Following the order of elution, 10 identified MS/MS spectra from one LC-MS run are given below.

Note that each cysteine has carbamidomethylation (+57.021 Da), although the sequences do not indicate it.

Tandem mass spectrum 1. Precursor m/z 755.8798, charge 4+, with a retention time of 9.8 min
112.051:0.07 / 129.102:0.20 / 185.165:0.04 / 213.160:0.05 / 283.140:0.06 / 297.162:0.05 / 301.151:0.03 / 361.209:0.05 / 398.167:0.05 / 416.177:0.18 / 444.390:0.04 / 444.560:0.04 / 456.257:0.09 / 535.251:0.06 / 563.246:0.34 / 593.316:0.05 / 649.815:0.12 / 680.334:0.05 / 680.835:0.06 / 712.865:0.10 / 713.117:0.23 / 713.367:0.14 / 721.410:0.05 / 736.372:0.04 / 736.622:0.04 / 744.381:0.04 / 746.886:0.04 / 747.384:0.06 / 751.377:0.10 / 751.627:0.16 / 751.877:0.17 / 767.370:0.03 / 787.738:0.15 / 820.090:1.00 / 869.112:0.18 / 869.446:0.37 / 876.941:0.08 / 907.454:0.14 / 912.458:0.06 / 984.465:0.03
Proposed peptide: GDKDFPPAAAQVAHQKPHASMDKHPSPR
Estimated confidence: 0.90
Identified fragments:
820.090  y23+++
869.446  y24+++ iso1
563.246  b5
713.117  y26++++ iso1
416.177  b4
869.112  y24+++
751.877  parent-NH3++++ iso1
751.627  parent-NH3++++
787.738  y22+++
907.454  y25+++
713.367  y26++++ iso2
712.865  y26++++
751.377  parent-H2O++++
456.257  y4
876.941  y15++
535.251  a5
912.458  y16++
283.140  b3-H2O
680.835  y12++ iso1
297.162  y5++
680.334  y12++
398.167  b4-H2O
361.209  y6++
593.316  y5
721.410  y6
744.381  y13++
767.370  b15++
301.151  b3

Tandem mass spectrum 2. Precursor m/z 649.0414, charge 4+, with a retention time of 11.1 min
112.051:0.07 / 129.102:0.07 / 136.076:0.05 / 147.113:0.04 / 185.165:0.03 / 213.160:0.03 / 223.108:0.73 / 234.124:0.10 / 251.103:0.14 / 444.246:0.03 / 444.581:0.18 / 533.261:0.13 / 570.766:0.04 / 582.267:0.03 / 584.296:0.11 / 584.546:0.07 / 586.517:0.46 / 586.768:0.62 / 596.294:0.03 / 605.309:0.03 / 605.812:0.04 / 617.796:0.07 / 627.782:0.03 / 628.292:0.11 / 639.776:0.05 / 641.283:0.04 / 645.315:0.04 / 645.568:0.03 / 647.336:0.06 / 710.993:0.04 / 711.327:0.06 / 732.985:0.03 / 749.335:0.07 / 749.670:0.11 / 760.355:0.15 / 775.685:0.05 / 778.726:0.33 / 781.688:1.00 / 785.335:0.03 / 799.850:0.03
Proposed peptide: SYPDEEGPKHWSDSRYEHVM(ox)K
Estimated confidence: 0.90
Identified fragments:
781.688  y19+++
223.108  a2
586.768  y19++++ iso1
586.517  y19++++
251.103  b2
533.261  y8++
749.670  y18+++ iso1
129.102  y1-H2O
749.335  y18+++
711.327  y17+++ iso1
136.076  imm(Y)
147.113  y1
710.993  y17+++
582.267  y9-NH3++

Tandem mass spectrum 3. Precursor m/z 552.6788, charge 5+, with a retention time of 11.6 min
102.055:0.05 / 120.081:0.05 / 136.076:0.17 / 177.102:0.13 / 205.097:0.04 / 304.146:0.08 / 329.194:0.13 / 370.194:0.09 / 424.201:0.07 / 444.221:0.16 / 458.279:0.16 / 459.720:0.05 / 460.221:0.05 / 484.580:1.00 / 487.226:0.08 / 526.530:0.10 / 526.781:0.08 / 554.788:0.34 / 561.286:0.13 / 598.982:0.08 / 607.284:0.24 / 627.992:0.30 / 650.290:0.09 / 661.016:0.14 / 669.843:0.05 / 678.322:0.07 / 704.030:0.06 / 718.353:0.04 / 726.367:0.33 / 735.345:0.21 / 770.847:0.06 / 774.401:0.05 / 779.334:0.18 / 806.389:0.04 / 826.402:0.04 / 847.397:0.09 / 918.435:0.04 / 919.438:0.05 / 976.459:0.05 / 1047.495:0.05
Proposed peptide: NRESYEVSLTQKTDPSVRPMHER
Estimated confidence: 0.90
Identified fragments:
554.788  y9++
627.992  y16+++
779.334  b6
136.076  imm(Y)
661.016  y17+++
561.286  y14+++
650.290  b5
370.194  y9+++
487.226  b4
598.982  y15+++
704.030  y18+++
102.055  imm(E)
826.402  b14++

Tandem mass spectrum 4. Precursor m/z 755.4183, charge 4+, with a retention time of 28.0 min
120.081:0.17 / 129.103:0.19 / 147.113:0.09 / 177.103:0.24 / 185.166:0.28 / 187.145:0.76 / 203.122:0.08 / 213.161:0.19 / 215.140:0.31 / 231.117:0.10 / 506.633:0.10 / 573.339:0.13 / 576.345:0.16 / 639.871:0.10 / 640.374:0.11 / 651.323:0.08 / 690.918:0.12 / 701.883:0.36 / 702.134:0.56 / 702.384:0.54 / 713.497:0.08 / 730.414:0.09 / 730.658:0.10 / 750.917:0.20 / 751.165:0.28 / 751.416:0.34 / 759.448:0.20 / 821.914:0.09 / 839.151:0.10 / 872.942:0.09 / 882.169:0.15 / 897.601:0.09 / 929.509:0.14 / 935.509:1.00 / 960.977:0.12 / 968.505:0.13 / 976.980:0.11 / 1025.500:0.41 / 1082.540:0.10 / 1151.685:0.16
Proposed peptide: TICEALQKELDSLHGEKVHLKEILSK
Estimated confidence: 0.90
Identified fragments:
935.509  y24+++
187.145  a2
702.134  y24++++ iso1
702.384  y24++++ iso2
701.883  y24++++
751.416  parent-NH3++++ iso1
215.140  b2
751.165  parent-NH3++++
750.917  parent-H2O++++
759.448  y13++
129.103  y1-H2O
882.169  y23+++
573.339  y15+++
690.918  y12++
839.151  y22+++
506.633  y13+++
147.113  y1
651.323  b11++

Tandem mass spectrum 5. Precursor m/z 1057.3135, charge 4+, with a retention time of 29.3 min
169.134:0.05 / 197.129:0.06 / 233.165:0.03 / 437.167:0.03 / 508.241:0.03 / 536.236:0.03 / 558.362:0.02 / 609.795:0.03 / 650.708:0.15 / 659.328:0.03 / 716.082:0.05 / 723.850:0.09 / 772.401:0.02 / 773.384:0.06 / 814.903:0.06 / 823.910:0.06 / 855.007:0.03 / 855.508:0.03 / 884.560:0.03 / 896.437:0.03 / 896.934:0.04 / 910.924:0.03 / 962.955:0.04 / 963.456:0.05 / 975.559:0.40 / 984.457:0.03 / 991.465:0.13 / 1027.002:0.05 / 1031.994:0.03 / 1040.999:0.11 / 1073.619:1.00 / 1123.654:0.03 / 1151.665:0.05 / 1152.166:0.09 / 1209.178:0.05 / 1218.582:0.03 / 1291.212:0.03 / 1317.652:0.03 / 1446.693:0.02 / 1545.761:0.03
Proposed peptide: FLPREEGPYEVEVTYDGVPVPGSPFPLEAVAPTKPSKVK
Estimated confidence: 0.90
Identified fragments:
1073.619  y21++
975.559  y19++
650.708  y19+++
991.465  b17++
1040.999  b18++
1152.166  y23++ iso1
723.850  b12++
823.910  b14++
197.129  internal-VP
814.903  b14-H2O++
773.384  b13++
169.134  internal-VP-CO
1151.665  y23++
1209.178  y24++
716.082  y21+++
963.456  b16++ iso1
896.934  b15-NH3++
962.955  b16++
1031.994  b18-H2O++
855.508  y16++ iso1
1317.652  b11
659.328  b11++
1545.761  b13
609.795  b10++
896.437  b15-H2O++
437.167  internal-TYDG
1218.582  b10
884.560  y8
855.007  y16++
233.165  a2
558.362  y5
772.401  b6
1446.693  b12

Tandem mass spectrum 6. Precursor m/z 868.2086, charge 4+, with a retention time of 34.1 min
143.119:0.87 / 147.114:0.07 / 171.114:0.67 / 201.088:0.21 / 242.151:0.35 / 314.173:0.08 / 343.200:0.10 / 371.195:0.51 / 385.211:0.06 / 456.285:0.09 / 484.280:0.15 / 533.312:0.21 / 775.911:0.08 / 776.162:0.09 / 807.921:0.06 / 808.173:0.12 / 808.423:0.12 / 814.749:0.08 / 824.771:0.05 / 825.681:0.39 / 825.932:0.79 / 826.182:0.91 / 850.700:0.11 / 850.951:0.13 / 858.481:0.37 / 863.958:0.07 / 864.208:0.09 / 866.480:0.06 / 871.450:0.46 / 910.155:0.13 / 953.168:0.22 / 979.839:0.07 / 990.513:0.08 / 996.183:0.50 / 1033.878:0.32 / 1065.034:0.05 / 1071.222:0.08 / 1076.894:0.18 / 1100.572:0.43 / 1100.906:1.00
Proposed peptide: AVAEIEEMCNILKTEGVTVRRPDPIDWSLK
Estimated confidence: 0.90
Identified fragments:
1100.906  y28+++ iso1
826.182  y28++++ iso2
143.119  a2
825.932  y28++++ iso1
171.114  b2
371.195  b4
996.183  y25+++
871.450  b23+++
1100.572  y28+++
825.681  y28++++
858.481  y7
242.151  b3
1033.878  y26+++
953.168  y24+++
533.312  y4
201.088  internal-AE
1076.894  y27+++
484.280  b5
910.155  y23+++
808.423  y27++++ iso2
808.173  y27++++ iso1
343.200  a4
456.285  a5
864.208  parent-NH3++++ iso1
314.173  internal-AEI
979.839  b26+++
863.958  parent-NH3++++
147.114  y1
866.480  y22+++
807.921  y27++++

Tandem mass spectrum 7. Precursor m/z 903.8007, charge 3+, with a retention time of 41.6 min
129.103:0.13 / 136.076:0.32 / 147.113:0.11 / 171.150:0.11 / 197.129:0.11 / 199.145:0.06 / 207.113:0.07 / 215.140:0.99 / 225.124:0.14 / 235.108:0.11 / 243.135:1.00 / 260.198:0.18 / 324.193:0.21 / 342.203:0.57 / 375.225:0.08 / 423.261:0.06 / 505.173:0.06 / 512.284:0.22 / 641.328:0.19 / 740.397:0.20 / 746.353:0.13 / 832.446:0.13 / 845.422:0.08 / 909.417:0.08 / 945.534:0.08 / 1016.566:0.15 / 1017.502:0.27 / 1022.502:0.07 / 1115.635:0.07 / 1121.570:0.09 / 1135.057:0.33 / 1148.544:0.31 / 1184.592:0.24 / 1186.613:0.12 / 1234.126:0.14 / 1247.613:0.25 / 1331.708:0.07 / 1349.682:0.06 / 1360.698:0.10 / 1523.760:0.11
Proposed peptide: EIVVGSNMDKIYIVMNYVEHDLK
Estimated confidence: 0.99
Identified fragments:
243.135  b2
215.140  a2
342.203  b3
1135.057  y19++
136.076  imm(Y)
1148.544  y9
1017.502  y8
1247.613  y10
1184.592  y20++
512.284  y4
324.193  b3-H2O
740.397  y6
641.328  y5
260.198  y2
1234.126  y21++
225.124  b2-H2O
129.103  y1-H2O
1186.613  b11
171.150  internal-VV-CO
147.113  y1
1523.760  y12
1360.698  y11
375.225  y3
1349.682  b12
423.261  b4-H2O
199.145  internal-VV

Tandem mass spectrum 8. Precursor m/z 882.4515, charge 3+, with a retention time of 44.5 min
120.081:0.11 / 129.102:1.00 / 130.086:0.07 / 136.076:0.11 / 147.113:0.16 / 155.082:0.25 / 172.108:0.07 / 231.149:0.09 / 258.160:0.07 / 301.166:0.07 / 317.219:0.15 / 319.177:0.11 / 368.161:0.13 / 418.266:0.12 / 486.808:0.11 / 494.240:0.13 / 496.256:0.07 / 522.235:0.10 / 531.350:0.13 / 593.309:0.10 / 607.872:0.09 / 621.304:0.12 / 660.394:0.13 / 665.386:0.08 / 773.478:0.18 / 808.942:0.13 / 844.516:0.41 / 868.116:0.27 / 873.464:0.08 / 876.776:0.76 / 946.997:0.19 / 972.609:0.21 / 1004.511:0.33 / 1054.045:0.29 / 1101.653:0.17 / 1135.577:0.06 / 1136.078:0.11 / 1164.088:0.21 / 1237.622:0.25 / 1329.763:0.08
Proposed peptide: (carb)-KFGYVDFESAEDLEKALELTGLK
Estimated confidence: 0.99
Identified fragments:
129.102  y1-H2O
876.776  parent-NH3+++
844.516  y8
1004.511  y18++
1054.045  y19++
1237.622  y22++
972.609  y9
1164.088  y21++
946.997  y17++
773.478  y7
1101.653  y10
147.113  y1
317.219  y3
808.942  y15++
660.394  y6
368.161  internal-FGY
531.350  y5
418.266  y4
621.304  b5-NH3
136.076  imm(Y)
120.081  imm(F)
1136.078  y20++ iso1
486.808  y9++
319.177  b2
522.235  b4-NH3
607.872  y11++
1329.763  y12
665.386  y12++
873.464  y16++
301.166  b2-H2O
130.086  y1-NH3
172.108  b1
1135.577  y20++

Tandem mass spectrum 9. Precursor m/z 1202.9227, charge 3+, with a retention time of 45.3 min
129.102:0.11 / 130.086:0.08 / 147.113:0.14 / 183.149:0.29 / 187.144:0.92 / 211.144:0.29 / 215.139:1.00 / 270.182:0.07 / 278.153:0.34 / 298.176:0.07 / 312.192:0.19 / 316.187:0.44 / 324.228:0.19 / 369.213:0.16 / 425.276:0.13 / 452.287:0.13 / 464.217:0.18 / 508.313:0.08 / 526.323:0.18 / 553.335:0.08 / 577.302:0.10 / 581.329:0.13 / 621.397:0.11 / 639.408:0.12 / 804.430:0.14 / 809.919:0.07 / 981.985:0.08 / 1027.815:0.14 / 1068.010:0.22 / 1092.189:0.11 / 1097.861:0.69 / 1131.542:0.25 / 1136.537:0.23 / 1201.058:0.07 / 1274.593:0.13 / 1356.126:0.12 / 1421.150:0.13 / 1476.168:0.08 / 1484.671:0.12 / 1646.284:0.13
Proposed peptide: TLTPIIQEYFEHGDTNEVAEMLRDLNLGEMK
Estimated confidence: 0.99
Identified fragments:
215.139  b2
187.144  a2
1097.861  y28+++
316.187  b3
278.153  y2
183.149  internal-PI-CO
211.144  internal-PI
1131.542  y29+++
1136.537  y20++
1068.010  y19++
324.228  internal-PII
312.192  internal-LTP
464.217  y4
526.323  b5
147.113  y1
804.430  y7
1646.284  y28++
1274.593  y22++
425.276  internal-LTPI
581.329  internal-PIIQE
452.287  internal-PIIQ
639.408  b6
1356.126  y23++
1484.671  y25++
621.397  b6-H2O
129.102  y1-H2O
577.302  y5
508.313  b5-H2O
981.985  y17++
1476.168  y25-NH3++
130.086  y1-NH3
298.176  b3-H2O
809.919  y14++
1201.058  y21++

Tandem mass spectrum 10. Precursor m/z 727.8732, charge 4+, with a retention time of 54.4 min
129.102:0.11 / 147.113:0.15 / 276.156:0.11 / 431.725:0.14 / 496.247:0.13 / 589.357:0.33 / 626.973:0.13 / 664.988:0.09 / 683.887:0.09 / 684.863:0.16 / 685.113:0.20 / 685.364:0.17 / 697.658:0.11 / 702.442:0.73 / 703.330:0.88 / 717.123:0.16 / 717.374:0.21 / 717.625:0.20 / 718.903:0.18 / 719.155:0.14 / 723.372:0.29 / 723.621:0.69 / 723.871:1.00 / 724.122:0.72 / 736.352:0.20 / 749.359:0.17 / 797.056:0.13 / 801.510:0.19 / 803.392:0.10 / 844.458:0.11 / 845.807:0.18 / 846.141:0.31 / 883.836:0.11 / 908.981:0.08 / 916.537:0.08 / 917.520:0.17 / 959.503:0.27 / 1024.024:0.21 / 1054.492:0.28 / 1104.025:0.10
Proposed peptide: (carb)-EYREKIETELRDICNDVLSLLEK
Estimated confidence: 0.99
Identified fragments:
723.871  parent-NH3++++ iso1
703.330  b16+++
702.442  y6
724.122  parent-NH3++++ iso2
723.621  parent-NH3++++
589.357  y5
723.372  parent-H2O++++
1054.492  b16++
959.503  y16++
1024.024  y17++
685.113  y22++++ iso1
736.352  b17+++
801.510  y7
685.364  y22++++ iso2
749.359  b5
684.863  y22++++
147.113  y1
431.725  b6++
496.247  b7++
626.973  b14+++
844.458  y14++
276.156  y2
129.102  y1-H2O
803.392  b12++
1104.025  b17++
664.988  b15+++
908.981  y15++
916.537  y8

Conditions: Biological source: Homo sapiens. Conditions of this sample: clinical group: histologically normal; time: fetal; material: ovary; extract: basic reversed-phase peptide fractionation; method: basic reversed-phase fractionation, LTQ Orbitrap Velos; fraction: 13. Enzymatic digestion was performed using trypsin. Fragmentation | HCD.